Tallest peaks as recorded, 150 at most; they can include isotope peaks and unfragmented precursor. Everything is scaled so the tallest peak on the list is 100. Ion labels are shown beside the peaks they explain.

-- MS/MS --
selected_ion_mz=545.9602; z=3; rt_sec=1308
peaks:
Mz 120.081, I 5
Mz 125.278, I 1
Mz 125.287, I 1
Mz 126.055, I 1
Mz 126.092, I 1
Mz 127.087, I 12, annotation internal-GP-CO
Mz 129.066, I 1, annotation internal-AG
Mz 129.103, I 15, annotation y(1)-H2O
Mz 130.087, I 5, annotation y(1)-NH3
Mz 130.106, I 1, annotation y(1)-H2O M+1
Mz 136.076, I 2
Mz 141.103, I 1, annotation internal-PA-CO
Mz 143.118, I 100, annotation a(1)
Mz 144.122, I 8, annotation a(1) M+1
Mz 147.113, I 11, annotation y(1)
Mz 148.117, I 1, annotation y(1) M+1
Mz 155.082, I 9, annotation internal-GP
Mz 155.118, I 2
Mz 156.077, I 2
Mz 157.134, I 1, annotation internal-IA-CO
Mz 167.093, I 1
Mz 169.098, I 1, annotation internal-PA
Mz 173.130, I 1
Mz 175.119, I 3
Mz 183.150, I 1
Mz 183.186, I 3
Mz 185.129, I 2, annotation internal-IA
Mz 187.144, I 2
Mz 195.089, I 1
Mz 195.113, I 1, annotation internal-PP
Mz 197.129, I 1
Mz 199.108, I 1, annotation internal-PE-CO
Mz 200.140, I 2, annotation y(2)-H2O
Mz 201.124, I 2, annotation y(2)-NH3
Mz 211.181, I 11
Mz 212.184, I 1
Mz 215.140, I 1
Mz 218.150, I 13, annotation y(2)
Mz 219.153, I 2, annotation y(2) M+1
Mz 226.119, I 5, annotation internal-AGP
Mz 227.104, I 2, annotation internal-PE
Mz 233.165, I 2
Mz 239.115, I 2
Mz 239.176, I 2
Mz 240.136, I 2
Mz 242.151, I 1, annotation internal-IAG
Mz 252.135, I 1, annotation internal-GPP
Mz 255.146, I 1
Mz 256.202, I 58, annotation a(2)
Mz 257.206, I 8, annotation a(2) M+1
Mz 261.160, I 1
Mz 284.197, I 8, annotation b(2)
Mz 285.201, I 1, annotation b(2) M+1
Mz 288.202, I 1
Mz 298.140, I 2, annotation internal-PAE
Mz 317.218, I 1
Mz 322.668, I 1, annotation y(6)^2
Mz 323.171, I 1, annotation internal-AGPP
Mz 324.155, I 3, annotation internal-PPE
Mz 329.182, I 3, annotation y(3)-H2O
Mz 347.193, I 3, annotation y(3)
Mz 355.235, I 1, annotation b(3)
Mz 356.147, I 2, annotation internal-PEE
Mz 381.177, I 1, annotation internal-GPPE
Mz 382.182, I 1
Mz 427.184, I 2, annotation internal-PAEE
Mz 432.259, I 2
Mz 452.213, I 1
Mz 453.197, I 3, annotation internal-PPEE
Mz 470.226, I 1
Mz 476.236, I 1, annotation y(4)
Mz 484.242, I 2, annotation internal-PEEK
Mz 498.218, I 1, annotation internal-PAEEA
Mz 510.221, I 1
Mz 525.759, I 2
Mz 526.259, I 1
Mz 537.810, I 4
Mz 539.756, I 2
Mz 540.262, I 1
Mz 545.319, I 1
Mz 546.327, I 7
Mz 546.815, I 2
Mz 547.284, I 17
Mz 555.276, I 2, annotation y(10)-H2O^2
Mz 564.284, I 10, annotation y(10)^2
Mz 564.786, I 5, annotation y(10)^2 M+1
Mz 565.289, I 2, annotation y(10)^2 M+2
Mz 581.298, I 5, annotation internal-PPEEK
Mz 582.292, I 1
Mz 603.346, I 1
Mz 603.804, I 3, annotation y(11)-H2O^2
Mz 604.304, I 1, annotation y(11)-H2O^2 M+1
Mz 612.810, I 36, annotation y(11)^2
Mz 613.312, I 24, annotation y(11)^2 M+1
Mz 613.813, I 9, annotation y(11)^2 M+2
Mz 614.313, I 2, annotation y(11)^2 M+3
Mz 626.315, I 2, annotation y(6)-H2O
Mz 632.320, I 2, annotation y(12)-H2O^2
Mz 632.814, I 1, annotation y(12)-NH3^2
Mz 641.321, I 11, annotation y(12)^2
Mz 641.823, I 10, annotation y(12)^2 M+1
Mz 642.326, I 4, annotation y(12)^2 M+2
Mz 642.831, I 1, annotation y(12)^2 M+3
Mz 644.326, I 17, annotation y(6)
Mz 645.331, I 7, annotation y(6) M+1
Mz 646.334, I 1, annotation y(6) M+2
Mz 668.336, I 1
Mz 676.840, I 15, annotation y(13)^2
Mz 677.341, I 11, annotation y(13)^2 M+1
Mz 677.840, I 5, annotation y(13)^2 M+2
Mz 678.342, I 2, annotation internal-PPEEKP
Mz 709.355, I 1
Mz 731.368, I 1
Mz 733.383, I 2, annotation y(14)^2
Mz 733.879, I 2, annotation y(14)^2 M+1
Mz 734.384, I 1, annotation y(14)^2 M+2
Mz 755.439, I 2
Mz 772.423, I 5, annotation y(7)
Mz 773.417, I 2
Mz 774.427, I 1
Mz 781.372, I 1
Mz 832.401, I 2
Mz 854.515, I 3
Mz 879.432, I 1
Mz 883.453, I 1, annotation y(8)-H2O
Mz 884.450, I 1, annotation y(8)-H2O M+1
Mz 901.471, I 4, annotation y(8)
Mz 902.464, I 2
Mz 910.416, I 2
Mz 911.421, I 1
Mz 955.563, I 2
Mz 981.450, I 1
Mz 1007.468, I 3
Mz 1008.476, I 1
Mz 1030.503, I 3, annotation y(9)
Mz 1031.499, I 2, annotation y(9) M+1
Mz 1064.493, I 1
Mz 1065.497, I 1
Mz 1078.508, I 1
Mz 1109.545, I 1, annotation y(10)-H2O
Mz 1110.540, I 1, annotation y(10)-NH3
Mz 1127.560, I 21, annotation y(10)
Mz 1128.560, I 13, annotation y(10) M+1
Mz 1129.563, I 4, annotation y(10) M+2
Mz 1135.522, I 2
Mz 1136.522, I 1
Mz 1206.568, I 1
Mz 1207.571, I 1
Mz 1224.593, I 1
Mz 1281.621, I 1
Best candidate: [Carbamidomethyl]-LIAGPPEEKPAEEAK, probability 85%
Chemical formula: C72H118N18O25
Calculated monoisotopic mass: 1634.8516 Da
Error: +4.4 ppm
Intensity explained: 80%
Backbone bonds with an ion: 13 of 14
Protein match: Myosin light chain alkali (A0A9E7YV02)

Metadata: Six edible insect species were profiled by nanoflow LC-MS/MS to build homology-based protein databases and detect allergens. The design compares species rather than treatments. Sample conditions: material: dried whole insect powder. The proteins had been digested by trypsin. Acquisition was done on Q Exactive HF.